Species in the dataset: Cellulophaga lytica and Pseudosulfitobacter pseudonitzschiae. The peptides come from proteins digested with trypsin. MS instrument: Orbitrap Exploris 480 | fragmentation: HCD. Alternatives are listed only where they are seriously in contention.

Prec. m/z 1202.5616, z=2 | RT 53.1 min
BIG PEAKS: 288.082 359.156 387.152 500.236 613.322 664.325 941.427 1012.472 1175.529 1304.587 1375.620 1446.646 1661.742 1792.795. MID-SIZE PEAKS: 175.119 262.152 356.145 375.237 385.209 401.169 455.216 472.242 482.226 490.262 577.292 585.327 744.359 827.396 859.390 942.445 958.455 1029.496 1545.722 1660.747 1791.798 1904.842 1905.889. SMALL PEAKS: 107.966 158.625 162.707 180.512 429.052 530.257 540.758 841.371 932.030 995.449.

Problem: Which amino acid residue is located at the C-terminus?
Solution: R, arginine.

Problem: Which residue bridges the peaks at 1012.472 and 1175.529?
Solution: It works out to 163.057, which fits tyrosine (Y) (residue mass 163.063).

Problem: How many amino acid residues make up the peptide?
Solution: 22 residues in total.

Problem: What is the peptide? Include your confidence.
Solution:
* DGDVILMDVAAEYANYSSDLSR 99%

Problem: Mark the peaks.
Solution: 175.12 y1; 262.15 y2; 288.08 b3; 359.16 a4; 375.24 y3; 385.21 int GDVI; 387.15 b4; 472.24 a5; 482.23 b5-H2O; 490.26 y4; 500.24 b5; 577.29 y5; 585.33 a6; 613.32 b6; 664.33 y6; 744.36 b7; 827.40 y7; 841.37 b8-H2O; 859.39 b8; 941.43 y8; 958.46 b9; 995.45 y9-NH3; 1012.47 y9; 1029.50 b10; 1175.53 y10; 1304.59 y11; 1375.62 y12; 1446.65 y13; 1545.72 y14; 1660.75 y15; 1661.74 y15 isotope; 1791.80 y16; 1792.80 y16 isotope

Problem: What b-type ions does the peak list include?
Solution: b3, b4, b5, b6, b7, b8, b9 and b10.

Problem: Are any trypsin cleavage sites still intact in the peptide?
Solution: Count: 0.

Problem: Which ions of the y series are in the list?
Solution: y1, y2, y3, y4, y5, y6, y7, y8, y9, y10, y11, y12, y13, y14, y15 and y16.